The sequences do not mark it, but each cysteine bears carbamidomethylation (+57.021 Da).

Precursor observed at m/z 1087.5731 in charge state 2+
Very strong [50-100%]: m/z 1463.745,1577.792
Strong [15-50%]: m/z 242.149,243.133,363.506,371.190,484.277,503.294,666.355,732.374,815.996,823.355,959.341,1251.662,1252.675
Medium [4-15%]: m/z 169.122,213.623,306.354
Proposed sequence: AGILEINPDGTGEKIYASGLR (prob. 90%)
Modifications: none; Formula: C95H156N26O32; Precursor mass error: -2.9 ppm; Species: Flavobacterium johnsoniae; Neutral mass: 2173.132 Da
Identified fragments:
* 503.294 = y5
* 666.355 = y6
* 1251.662 = y12
* 1463.745 = y14
* 732.374 = y14^2
* 1577.792 = y15
* 242.149 = b3
* 484.277 = b5
* 243.133 = internal-LE
* 1252.675 = y12 M+1

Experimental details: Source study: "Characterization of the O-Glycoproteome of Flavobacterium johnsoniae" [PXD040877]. The analysed material came from Flavobacterium johnsoniae UW101. Experimental condition: strain: UW101; extract: SDS-PAGE gel bands, trypsin digest. Enzyme used for proteolysis: trypsin. The instrument was Orbitrap Fusion Lumos.